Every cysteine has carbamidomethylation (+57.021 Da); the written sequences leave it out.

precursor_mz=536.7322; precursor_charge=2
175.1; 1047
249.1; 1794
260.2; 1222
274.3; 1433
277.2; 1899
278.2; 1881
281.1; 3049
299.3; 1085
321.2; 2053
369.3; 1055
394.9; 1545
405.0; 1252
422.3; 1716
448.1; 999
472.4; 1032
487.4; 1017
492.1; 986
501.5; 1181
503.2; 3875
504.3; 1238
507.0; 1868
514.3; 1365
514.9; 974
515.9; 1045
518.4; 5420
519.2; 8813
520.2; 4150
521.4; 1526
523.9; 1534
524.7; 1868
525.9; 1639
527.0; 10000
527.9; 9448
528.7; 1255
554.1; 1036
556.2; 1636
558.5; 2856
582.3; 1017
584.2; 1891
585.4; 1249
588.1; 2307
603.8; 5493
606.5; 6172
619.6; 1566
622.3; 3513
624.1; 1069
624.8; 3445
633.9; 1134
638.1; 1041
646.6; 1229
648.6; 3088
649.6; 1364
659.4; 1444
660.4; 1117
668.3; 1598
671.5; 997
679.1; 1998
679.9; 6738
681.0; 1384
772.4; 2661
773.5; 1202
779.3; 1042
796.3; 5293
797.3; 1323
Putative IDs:
#1 FEQDQYDK | 0.90
Chemical formula: C47H65N11O18
Calculated mass: 1071.4509 Da
Mass error: -1.0 ppm
Share of listed intensity explained: 9%
Backbone bonds with an ion: 2 of 7
Assignments:
175.1; 1047 n/a
249.1; 1794 a2+
260.2; 1222 n/a
274.3; 1433 n/a
277.2; 1899 b2+
278.2; 1881 n/a
281.1; 3049 n/a
299.3; 1085 n/a
321.2; 2053 n/a
369.3; 1055 n/a
394.9; 1545 n/a
405.0; 1252 b3+
422.3; 1716 n/a
448.1; 999 n/a
472.4; 1032 n/a
487.4; 1017 n/a
492.1; 986 n/a
501.5; 1181 n/a
503.2; 3875 n/a
504.3; 1238 n/a
507.0; 1868 n/a
514.3; 1365 n/a
514.9; 974 n/a
515.9; 1045 n/a
518.4; 5420 n/a
519.2; 8813 n/a
520.2; 4150 n/a
521.4; 1526 n/a
523.9; 1534 n/a
524.7; 1868 n/a
525.9; 1639 n/a
527.0; 10000 n/a
527.9; 9448 n/a
528.7; 1255 n/a
554.1; 1036 n/a
556.2; 1636 n/a
558.5; 2856 n/a
582.3; 1017 n/a
584.2; 1891 n/a
585.4; 1249 n/a
588.1; 2307 n/a
603.8; 5493 n/a
606.5; 6172 n/a
619.6; 1566 n/a
622.3; 3513 n/a
624.1; 1069 n/a
624.8; 3445 n/a
633.9; 1134 n/a
638.1; 1041 n/a
646.6; 1229 n/a
648.6; 3088 n/a
649.6; 1364 n/a
659.4; 1444 n/a
660.4; 1117 n/a
668.3; 1598 y5+
671.5; 997 n/a
679.1; 1998 n/a
679.9; 6738 n/a
681.0; 1384 n/a
772.4; 2661 n/a
773.5; 1202 n/a
779.3; 1042 n/a
796.3; 5293 y6+
797.3; 1323 y6+ 13C

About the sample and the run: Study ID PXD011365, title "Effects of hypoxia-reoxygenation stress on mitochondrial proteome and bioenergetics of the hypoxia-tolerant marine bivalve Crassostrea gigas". The sample was taken from Magallana gigas. The sample: material: gill mitochondria; extract: phosphoprotein-enriched mitochondrial proteins. The peptides result from digestion with trypsin. Low-resolution MS/MS; allow 0.5 m/z on fragment masses.